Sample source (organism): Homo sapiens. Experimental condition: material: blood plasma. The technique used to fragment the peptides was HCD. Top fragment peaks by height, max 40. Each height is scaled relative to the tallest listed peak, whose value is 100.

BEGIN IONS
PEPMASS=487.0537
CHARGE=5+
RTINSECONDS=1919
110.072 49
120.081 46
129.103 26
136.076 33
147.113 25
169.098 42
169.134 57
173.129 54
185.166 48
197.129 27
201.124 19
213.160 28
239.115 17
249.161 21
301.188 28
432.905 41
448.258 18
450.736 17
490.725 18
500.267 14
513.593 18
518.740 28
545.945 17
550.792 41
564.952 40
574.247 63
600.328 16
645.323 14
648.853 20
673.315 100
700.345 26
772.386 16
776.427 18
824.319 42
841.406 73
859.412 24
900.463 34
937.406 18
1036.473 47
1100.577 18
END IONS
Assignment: VLEAHDAQGDVPVTVTVHDFPGK
Certainty: 99%
Calculated mass: 2430.2179 Da
Bond coverage: 11 of 22
Protein match: Complement C3 (C3, P01024)
Species: Homo sapiens
Peaks accounted for: 110.072 imm(H), 120.081 imm(F), 129.103 y1-H2O, 147.113 y1, 169.134 internal-VP-CO, 173.129 internal-VT-CO, 185.166 a2, 197.129 internal-VP, 201.124 internal-VT, 213.160 b2, 301.188 y3, 432.905 y12+++, 448.258 y4, 450.736 y8++, 500.267 y9++, 518.740 b10++, 550.792 y10++, 600.328 y11++, 648.853 y12++, 700.345 y6, 900.463 y8, 1036.473 b10, 1100.577 y10